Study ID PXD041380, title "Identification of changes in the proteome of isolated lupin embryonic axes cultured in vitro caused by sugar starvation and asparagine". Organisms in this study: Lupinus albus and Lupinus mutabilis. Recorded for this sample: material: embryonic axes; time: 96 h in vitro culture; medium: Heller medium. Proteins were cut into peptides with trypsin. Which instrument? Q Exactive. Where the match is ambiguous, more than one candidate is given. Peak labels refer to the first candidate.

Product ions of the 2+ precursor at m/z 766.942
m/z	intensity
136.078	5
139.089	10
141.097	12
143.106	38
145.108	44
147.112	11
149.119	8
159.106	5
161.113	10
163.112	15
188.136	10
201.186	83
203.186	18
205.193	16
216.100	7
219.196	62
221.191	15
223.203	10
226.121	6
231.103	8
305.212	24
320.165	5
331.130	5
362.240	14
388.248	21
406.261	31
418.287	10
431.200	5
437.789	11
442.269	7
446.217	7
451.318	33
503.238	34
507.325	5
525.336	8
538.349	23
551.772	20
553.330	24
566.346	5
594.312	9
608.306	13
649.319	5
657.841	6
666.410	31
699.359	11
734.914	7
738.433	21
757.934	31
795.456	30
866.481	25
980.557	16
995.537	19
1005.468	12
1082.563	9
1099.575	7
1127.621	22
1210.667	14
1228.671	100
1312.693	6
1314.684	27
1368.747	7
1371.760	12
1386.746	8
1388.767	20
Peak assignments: y1 (451.318) | prec-H2O(2+) (757.934) | b1 (406.261) | b3 (666.410) | b4 (795.456) | b5 (866.481) | tag ion (305.212) | b2 (553.330) | y2 (538.349) | y7 (1127.621) | y4 (738.433) | b6 (995.537) | y6 (980.557) | b7 (1082.563) | a2 (525.336)
Peptide call: (+304.21)-TFLEAESK(+304.21)
Probability: 99%
Modifications: an iTRAQ 8-plex tag on the N-terminus and an iTRAQ 8-plex tag on K8 | Calculated mass: 1531.8707 Da | Share of listed intensity explained: 30% | Cleavages seen: 7 of 7 | Observed mass: 1531.869 Da